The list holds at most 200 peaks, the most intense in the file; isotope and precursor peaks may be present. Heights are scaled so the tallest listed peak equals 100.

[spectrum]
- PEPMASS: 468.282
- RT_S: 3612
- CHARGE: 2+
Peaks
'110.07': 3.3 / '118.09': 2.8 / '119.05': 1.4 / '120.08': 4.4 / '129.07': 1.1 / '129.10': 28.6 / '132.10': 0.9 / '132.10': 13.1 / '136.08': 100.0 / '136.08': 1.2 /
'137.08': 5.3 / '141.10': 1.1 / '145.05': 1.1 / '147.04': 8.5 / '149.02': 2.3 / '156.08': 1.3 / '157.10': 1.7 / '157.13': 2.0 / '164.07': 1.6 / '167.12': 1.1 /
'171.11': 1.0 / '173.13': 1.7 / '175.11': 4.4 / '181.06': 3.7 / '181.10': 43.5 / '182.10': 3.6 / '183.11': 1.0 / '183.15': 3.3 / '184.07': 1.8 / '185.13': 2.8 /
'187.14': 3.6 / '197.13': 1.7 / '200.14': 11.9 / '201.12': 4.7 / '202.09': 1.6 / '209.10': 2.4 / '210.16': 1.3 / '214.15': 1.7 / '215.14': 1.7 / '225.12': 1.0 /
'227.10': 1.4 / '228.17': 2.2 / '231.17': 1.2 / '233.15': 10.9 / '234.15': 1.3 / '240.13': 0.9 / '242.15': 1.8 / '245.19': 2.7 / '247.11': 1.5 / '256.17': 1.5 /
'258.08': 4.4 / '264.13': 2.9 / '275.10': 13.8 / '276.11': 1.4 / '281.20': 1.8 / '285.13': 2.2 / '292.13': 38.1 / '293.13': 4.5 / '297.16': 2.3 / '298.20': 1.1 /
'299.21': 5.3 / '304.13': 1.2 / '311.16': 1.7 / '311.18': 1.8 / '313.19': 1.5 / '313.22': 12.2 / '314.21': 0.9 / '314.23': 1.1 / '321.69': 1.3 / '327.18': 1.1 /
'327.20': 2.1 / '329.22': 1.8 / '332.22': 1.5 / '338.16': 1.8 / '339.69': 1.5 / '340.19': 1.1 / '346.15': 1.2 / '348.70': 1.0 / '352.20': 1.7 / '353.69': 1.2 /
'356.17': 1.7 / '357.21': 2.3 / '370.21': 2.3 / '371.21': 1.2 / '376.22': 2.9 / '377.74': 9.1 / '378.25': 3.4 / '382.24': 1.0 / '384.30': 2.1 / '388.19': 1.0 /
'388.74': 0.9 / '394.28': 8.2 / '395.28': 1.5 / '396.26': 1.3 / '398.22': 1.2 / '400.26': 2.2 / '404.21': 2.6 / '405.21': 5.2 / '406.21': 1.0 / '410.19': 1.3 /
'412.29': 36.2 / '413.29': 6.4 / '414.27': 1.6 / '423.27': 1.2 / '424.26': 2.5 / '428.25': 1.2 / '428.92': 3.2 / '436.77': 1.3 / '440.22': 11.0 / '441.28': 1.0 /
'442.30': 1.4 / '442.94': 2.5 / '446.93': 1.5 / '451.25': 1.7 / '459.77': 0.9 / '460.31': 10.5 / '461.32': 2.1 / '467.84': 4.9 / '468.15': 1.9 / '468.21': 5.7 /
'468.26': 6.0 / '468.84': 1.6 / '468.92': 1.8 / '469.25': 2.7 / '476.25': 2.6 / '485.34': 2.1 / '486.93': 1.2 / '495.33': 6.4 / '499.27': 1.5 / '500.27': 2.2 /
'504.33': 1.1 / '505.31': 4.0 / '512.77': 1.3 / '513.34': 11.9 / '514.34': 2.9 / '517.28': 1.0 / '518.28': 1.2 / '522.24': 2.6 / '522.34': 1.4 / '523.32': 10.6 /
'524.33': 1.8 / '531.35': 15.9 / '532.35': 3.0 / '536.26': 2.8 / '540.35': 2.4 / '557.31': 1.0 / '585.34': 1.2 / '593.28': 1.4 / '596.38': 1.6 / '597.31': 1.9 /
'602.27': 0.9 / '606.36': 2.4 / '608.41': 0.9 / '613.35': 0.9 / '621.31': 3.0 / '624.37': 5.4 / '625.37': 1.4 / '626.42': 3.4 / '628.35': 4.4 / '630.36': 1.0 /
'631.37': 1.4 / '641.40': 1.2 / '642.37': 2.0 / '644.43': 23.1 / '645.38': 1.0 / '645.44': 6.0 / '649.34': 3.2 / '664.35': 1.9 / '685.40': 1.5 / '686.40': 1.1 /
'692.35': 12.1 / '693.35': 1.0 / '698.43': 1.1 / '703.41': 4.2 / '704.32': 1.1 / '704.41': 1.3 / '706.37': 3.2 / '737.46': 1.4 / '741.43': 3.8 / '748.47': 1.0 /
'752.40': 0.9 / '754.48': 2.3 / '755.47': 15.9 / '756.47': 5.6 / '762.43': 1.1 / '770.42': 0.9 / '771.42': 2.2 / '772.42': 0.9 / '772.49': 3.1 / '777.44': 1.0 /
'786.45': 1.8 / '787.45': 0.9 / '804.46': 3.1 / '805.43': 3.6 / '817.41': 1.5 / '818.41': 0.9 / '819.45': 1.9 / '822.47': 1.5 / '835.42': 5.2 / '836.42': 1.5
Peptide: YQLAKVTI
P(correct): 0.99
Modifications: none
Formula: C44H74N10O12
Explained intensity: 53%
Cleavages seen: 7 of 7
Neutral mass: 934.549 Da
Fragment annotation: 132.10 is y1 | 136.08 is imm(Y) | 137.08 is imm(Y) isotope | 157.13 is LA-CO internal | 173.13 is VT-CO internal | 183.11 is VT-H2O internal | 185.13 is LA internal | 200.14 is AK internal | 201.12 is VT internal | 214.15 is QL-CO internal | 215.14 is y2-H2O | 228.17 is KV internal | 233.15 is y2 | 234.15 is y2 isotope | 242.15 is QL internal | 264.13 is a2 | 275.10 is b2-NH3 | 276.11 is b2-NH3 isotope | 292.13 is b2 | 293.13 is b2 isotope | 299.21 is AKV internal | 313.19 is QLA internal | 313.22 is LAK internal | 314.21 is y3-H2O | 314.23 is LAK internal isotope | 329.22 is KVT internal | 332.22 is y3 | 377.74 is y7-H2O^2+ | 378.25 is y7-H2O^2+ isotope | 388.19 is b3-NH3 | 400.26 is AKVT internal | 405.21 is b3 | 406.21 is b3 isotope | 412.29 is LAKV internal | 413.29 is LAKV internal isotope | 441.28 is QLAK internal | 442.30 is y4-H2O | 459.77 is prec-NH3^2+ | 460.31 is y4 | 461.32 is y4 isotope | 476.25 is b4 | 513.34 is y5-H2O | 514.34 is y5-H2O isotope | 531.35 is y5 | 532.35 is y5 isotope | 626.42 is y6-H2O | 644.43 is y6 | 645.44 is y6 isotope | 685.40 is b6-H2O | 686.40 is b6-H2O isotope | 703.41 is b6 | 704.41 is b6 isotope | 754.48 is y7-H2O | 755.47 is y7-NH3 | 756.47 is y7-NH3 isotope | 772.49 is y7 | 786.45 is b7-H2O | 787.45 is b7-H2O isotope | 804.46 is b7

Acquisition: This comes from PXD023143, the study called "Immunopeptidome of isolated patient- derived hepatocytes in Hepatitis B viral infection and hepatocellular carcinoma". Source species: Homo sapiens. The sample: extract: HLA-I bound peptides (immunoprecipitation). The peptides were analyzed without enzymatic digestion. Instrument used: Orbitrap Fusion Lumos. Fragmentation used: HCD.